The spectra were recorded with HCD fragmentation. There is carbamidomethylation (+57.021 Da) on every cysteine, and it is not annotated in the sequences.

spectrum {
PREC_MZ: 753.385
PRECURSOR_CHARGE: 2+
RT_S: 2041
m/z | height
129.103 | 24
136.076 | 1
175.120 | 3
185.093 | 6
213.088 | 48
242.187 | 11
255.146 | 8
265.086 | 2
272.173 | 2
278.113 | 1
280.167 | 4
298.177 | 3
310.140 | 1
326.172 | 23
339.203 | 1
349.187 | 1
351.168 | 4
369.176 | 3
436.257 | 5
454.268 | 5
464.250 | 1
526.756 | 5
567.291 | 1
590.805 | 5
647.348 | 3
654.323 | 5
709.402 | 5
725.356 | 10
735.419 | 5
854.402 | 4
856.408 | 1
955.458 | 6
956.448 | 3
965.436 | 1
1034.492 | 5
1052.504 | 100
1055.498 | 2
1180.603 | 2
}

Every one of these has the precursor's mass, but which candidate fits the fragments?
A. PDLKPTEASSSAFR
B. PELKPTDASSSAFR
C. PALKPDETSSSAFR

Answer: A (PDLKPTEASSSAFR).

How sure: firm
Annotation: 175.120: y1 | 185.093: a2 | 213.088: b2 | 242.187: int(LK) | 298.177: a3 | 326.172: b3 | 436.257: b4-H2O | 454.268: b4 | 526.756: y10++ | 567.291: y5 | 590.805: y11++ | 647.348: y12++ | 654.323: y6 | 725.356: y7 | 854.402: y8 | 955.458: y9 | 1034.492: y10-H2O | 1052.504: y10 | 1180.603: y11